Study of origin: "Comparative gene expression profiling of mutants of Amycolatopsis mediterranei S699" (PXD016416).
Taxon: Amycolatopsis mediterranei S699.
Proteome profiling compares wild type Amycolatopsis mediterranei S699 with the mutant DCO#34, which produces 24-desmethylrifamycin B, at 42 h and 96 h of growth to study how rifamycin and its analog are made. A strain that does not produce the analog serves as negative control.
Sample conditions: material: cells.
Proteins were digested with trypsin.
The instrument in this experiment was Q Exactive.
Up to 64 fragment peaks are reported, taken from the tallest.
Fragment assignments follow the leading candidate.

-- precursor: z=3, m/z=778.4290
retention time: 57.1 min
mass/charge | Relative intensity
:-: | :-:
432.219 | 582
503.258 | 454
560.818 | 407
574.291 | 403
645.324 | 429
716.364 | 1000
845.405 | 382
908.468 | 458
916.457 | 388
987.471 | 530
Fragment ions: 432.219 y4, 503.258 y5 +A, 574.291 y6 +A, 645.324 y7 +A, 716.364 y8 +A, 845.405 y9 +E, 916.457 y10 +A, 987.471 y11 +A
Potential peptides:
1) LLPVVDTPGIELVAAEAAAAGAER	fairly confident
Backbone bonds with an ion: 8 of 23 | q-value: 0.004 | Protein's organism: Amycolatopsis mediterranei